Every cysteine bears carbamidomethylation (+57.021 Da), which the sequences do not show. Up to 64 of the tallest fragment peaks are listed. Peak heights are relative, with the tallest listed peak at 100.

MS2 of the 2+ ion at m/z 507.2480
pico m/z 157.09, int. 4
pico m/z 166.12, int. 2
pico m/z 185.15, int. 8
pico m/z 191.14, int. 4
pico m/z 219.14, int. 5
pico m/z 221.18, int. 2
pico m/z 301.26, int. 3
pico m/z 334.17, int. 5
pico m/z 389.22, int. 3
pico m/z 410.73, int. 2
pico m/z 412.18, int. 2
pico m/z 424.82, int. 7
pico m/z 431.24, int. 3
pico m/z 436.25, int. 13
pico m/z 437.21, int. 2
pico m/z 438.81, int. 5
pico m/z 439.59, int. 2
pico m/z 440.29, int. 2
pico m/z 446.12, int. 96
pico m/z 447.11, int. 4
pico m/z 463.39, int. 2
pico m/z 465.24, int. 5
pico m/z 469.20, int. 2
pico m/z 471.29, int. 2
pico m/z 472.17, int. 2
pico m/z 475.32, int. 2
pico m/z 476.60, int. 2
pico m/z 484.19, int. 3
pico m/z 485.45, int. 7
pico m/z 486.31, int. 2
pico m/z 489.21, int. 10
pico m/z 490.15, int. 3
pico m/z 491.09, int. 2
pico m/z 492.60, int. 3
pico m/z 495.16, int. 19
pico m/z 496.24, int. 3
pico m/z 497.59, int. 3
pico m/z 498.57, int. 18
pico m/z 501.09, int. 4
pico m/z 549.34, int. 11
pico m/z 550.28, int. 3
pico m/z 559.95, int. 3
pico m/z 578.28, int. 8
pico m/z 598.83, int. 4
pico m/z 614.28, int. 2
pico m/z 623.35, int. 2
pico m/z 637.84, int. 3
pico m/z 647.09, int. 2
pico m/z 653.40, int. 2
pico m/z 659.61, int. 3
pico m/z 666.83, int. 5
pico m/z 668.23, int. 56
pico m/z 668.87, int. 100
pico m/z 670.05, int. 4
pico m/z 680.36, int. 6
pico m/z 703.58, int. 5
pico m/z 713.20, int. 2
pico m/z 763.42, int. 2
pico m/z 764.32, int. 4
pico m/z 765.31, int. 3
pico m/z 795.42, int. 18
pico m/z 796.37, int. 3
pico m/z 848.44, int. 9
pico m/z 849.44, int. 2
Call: AFDMINRF
Estimated probability: 0.99
Mods: none | Elemental formula: C46H68N12O12S | Calculated monoisotopic mass: 1012.4800 Da | Cleavages seen: 5 of 7 | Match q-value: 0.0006 | Species: Homo sapiens | Observed mass: 1012.481 Da | Stretches of unproven order: A1-F2, N6-R7
Ions assigned: precursor-18^2 at 498.57, y6 at 795.42, y3 at 436.25, y4 at 549.34, b7 at 848.44, b5 at 578.28, y5 at 680.36, b3 at 334.17, b2 at 219.14, b4 at 465.24, a2 at 191.14, y6 M+1 at 796.37, y1 at 166.12, b7 M+1 at 849.44

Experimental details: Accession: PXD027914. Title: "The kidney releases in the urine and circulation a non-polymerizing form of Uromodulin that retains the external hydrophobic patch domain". This sample is of Homo sapiens origin. Experimental condition: method: Orbitrap Fusion Lumos, trypsin digest, CID. The peptides result from digestion with trypsin. Which fragmentation method? CID. The fragment scans are low resolution (about ±0.5 m/z).